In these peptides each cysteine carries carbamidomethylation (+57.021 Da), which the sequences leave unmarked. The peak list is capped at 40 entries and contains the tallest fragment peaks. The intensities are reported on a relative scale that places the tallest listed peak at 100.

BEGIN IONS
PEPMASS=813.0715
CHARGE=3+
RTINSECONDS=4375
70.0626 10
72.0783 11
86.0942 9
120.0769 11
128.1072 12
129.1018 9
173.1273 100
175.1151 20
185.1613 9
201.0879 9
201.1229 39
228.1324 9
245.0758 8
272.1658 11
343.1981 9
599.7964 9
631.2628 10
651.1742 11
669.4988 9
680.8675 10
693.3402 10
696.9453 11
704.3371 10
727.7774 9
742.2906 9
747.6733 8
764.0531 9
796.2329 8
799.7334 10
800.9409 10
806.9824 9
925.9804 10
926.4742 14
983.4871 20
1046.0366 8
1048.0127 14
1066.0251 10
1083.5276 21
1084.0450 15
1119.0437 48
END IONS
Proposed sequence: TVAAEDGSVELERPEILHIETE
Posterior probability: 60%
Identified fragments: 983.4871 y8+, 925.9804 y16++, 1048.0127 y18++, 1083.5276 y19++, 1119.0437 y20++, 201.1229 b2+, 272.1658 b3+, 343.1981 b4+, 173.1273 a2+, 201.0879 internal AE, 245.0758 internal ED, 70.0626 immonium P, 72.0783 immonium V, 86.0942 immonium L/I, 926.4742 y16++ isotope

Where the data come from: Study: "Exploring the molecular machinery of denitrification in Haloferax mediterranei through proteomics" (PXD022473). This sample is of Haloferax mediterranei ATCC 33500 origin. Sample details: strain: R-4 (ATCC 33500); material: membrane fraction (detergent micelles); genotype: wild type; treatment: anaerobic with 50 mM nitrate (denitrifying); time: 6 days anaerobic incubation; medium: 20% salt water with 0.5% yeast extract; extract: Triton X-100 solubilised membrane proteins; method: reversed-phase peptide LC, positive ESI QTOF, Auto MS/MS. Enzyme: trypsin. How were the ions fragmented? By CID.